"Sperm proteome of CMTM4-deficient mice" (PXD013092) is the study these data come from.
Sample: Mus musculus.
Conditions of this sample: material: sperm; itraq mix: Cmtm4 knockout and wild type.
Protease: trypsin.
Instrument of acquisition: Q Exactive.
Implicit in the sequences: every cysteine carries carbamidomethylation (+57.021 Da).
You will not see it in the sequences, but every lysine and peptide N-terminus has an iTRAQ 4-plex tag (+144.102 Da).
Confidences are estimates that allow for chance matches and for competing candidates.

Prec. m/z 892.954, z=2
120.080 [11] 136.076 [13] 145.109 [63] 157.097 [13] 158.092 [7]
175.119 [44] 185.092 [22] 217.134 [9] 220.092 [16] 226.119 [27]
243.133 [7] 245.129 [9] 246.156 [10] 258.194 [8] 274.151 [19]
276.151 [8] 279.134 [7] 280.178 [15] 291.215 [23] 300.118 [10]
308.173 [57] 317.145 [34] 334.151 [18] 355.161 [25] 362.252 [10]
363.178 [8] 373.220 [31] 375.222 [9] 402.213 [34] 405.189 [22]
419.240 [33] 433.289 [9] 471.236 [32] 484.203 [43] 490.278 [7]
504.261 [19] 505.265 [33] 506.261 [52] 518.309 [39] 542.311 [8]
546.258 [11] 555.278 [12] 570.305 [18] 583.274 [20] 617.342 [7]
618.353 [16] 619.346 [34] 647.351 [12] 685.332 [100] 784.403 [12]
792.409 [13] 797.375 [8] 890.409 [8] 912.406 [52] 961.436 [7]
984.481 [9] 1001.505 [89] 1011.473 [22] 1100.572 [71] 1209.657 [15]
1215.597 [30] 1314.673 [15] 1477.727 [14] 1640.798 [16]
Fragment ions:
685.332	b4
1001.505	y8
1100.572	y9
145.109	intact tag
308.173	b1
175.119	y1
484.203	int PQEE
518.309	y4
402.213	y3-NH3
419.240	y3
471.236	b2
1215.597	y10
226.119	int PQ
355.161	int PQE
583.274	int PQEEV
570.305	b3
280.178	a1
1314.673	y11
1477.727	y12
136.076	imm. Y
647.351	y5
784.403	b5
120.080	imm. F
984.481	y8-NH3
217.134	int PF-CO
245.129	int PF
542.311	a3
158.092	y1-NH3
Interpretation: YYVDVPQEEVPFR
Probability correct: 0.99
PTMs: only the fixed ones
Calculated monoisotopic mass: 1783.8903 Da
Explained intensity: 58%
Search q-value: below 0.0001
Protein's organism: Mus musculus
Precursor neutral mass: 1783.893 Da